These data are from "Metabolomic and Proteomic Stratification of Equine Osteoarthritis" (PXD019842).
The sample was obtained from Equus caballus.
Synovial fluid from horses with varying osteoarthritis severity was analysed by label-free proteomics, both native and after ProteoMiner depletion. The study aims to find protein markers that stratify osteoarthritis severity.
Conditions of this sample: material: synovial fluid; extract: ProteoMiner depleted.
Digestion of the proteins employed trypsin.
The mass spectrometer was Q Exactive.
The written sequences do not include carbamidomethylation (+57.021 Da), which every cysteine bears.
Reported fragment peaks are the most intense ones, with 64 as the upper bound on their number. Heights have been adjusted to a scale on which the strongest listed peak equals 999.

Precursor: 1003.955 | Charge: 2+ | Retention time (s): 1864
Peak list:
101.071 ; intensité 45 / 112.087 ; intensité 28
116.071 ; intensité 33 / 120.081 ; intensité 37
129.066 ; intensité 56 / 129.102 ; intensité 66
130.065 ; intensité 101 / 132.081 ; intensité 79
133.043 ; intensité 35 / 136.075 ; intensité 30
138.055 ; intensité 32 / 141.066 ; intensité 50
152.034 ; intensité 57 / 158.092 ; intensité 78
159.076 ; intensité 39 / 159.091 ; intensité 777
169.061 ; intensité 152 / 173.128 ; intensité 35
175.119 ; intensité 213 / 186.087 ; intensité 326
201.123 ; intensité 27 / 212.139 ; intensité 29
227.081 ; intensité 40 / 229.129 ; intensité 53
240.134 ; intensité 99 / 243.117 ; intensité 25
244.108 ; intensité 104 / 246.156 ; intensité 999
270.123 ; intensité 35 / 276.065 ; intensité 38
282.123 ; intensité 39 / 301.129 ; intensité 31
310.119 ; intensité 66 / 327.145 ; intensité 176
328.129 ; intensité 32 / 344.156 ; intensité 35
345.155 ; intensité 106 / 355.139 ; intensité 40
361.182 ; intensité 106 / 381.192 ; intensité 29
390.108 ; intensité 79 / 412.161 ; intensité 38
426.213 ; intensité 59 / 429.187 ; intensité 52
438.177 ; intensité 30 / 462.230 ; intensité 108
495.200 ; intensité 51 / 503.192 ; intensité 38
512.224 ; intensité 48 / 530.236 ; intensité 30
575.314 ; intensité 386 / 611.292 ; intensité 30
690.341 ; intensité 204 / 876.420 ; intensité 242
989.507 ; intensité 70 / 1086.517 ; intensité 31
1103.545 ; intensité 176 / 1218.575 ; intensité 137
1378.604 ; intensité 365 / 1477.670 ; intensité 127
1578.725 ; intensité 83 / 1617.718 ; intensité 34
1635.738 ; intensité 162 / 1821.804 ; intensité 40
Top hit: GQWGTVCDNLWDLTDAR, very strong
Modified residues: only the fixed ones
Formula: C86H127N25O29S
Monoisotopic mass: 2005.8952 Da
Share of listed intensity explained: 85%
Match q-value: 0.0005
From protein: Galectin-3-binding protein (LGALS3BP, A0A3Q2I8H8)
Position in protein: 43-59
Observed mass: 2005.895 Da
Residues the ladder does not order: G1-Q2
Peaks accounted for: 175.119 is y1; 246.156 is y2; 361.182 is y3; 462.230 is y4; 575.314 is y5; 690.341 is y6; 876.420 is y7; 989.507 is y8; 1103.545 is y9; 1218.575 is y10; 1378.604 is y11; 1477.670 is y12; 1578.725 is y13; 1635.738 is y14; 1821.804 is y15; 186.087 is b2; 429.187 is b4; 530.236 is b5; 229.129 is y2-NH3; 344.156 is y3-NH3; 1086.517 is y9-NH3; 1617.718 is y14-H2O; 169.061 is b2-NH3; 355.139 is b3-NH3; 412.161 is b4-NH3; 512.224 is b5-H2O; 611.292 is b6-H2O; 158.092 is a2; 141.066 is internal GT-H2O; 159.076 is internal GT; 173.128 is internal TV-CO; 201.123 is internal TV; 244.108 is internal WG; 276.065 is internal CD; 327.145 is internal WGT-H2O; 345.155 is internal WGT; 390.108 is internal CDN; 503.192 is internal CDNL; 101.071 is Imm-Q; 112.087 is Imm-R-NH3; 133.043 is Imm-C(cam); 159.091 is Imm-W